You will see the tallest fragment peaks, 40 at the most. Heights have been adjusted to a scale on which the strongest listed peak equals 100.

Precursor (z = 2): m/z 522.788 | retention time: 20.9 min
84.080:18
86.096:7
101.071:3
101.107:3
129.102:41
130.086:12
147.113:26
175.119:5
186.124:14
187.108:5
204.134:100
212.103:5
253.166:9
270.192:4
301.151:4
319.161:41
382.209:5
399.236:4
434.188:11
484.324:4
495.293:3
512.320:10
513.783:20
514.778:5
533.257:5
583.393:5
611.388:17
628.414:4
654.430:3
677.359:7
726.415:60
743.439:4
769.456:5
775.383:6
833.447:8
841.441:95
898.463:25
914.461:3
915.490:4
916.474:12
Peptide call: IREIVDDGK
How sure: 99%
Elemental formula: C44H77N13O16
Share of listed intensity explained: 89%
Backbone bonds with an ion: 7 of 8
Observed mass: 1043.561 Da
Residues the ladder does not order: I1-R2
Annotation:
- 84.080: Imm-K-NH3
- 86.096: Imm-L/I
- 101.107: Imm-K
- 129.102: y1-H2O
- 130.086: y1-NH3
- 147.113: y1
- 186.124: y2-H2O
- 187.108: y2-NH3
- 204.134: y2
- 253.166: b2-NH3
- 270.192: b2
- 301.151: y3-H2O
- 319.161: y3
- 382.209: b3-NH3
- 399.236: b3
- 434.188: y4
- 484.324: a4
- 495.293: b4-NH3
- 512.320: b4
- 513.783: parent-H2O^2
- 533.257: y5
- 583.393: a5
- 611.388: b5
- 726.415: b6
- 775.383: y7
- 841.441: b7
- 898.463: b8
- 914.461: y8-NH3

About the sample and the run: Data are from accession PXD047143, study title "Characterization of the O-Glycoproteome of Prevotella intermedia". Species: Prevotella intermedia ATCC 25611 = DSM 20706. Experimental condition: strain: ATCC 25611. Protease used: trypsin. These spectra were measured on Orbitrap Fusion Lumos.